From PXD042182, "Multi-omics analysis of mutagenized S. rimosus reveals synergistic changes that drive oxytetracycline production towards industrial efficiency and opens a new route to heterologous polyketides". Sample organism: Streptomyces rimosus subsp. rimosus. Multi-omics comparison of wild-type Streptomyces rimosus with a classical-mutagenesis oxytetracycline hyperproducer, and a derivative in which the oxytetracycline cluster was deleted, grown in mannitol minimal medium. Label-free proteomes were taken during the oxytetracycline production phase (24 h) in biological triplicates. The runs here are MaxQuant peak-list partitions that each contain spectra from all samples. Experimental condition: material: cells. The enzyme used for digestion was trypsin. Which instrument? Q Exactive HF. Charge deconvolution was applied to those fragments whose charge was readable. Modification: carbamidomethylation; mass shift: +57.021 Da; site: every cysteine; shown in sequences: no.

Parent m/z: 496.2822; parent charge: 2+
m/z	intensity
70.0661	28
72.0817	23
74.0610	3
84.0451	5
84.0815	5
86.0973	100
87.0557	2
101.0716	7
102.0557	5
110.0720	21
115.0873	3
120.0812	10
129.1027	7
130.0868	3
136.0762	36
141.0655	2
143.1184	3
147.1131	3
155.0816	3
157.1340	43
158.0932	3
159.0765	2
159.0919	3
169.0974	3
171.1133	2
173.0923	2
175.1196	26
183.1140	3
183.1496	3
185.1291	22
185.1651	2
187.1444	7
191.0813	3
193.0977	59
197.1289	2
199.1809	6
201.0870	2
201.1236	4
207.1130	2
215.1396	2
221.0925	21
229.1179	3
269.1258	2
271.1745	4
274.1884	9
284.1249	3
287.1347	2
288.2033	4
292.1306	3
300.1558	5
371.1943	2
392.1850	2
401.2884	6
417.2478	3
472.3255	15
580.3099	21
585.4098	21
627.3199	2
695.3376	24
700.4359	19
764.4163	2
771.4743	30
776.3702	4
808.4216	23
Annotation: 86.0973 = imm. L/I; 193.0977 = a2; 157.1340 = internal LA-CO; 136.0762 = imm. Y; 771.4743 = y7; 175.1196 = y1; 185.1291 = internal LA; 585.4098 = y5; 221.0925 = b2; 700.4359 = y6; 472.3255 = y4; 401.2884 = y3; 300.1558 = internal ADL; 271.1745 = y2-NH3; 288.2033 = y2; 201.1236 = internal DL-CO; 158.0932 = y1-NH3; 229.1179 = internal DL; 292.1306 = b3; 371.1943 = internal ADLA
Suggested sequence: GYADLALLR, 0.99
Modifications: none | Formula: C45H74N12O13 | Calculated monoisotopic mass: 990.5498 Da | Share of listed intensity explained: 61% | Backbone bonds with an ion: 7 of 8 | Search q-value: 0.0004 | Source protein: 5'-3' exonuclease (ypcP, A0ABY3ZAI6) | Protein positions: 185-193 | Taxon: Streptomyces rimosus | Measured neutral mass: 990.550 Da | Stretches of unproven order: G1-Y2